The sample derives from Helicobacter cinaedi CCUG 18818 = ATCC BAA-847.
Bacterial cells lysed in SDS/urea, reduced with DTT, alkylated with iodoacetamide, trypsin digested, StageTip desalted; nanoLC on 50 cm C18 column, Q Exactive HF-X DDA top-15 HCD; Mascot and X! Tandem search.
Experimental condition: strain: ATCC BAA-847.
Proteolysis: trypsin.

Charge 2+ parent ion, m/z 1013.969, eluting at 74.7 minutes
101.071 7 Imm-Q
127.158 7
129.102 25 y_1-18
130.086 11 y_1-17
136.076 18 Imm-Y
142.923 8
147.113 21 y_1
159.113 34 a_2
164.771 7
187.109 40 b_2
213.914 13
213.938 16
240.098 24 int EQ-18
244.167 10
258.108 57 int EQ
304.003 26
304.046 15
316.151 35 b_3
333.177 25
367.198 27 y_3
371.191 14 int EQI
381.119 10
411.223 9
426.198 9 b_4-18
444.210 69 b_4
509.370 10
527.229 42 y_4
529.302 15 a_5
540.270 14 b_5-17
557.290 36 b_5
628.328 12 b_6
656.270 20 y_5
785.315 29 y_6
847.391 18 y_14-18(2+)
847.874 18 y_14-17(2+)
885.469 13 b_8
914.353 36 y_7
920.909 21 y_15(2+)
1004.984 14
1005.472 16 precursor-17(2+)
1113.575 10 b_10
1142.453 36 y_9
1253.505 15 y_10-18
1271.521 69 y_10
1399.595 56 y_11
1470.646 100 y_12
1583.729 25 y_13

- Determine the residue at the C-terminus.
  Residue: lysine (K).

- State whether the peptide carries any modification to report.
  Yes. To be listed: carbamidomethylation on C14.

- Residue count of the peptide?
  Residues: 17.

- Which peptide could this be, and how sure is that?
  1) SVEQIAKEEVEEEC[+57.0215]GYK (confidence 99%)

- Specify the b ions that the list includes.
  b2, b3, b4, b5, b6, b8 and b10.

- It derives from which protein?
  Nudix-type nucleoside diphosphatase, YffH/AdpP family (HCBAA847_1974, A0AAI8QHM8), residues 105 to 121.

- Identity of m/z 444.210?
  m/z: 444.210 | Ion: b_4 | Description: the first 4 residues (SVEQ), charge 1+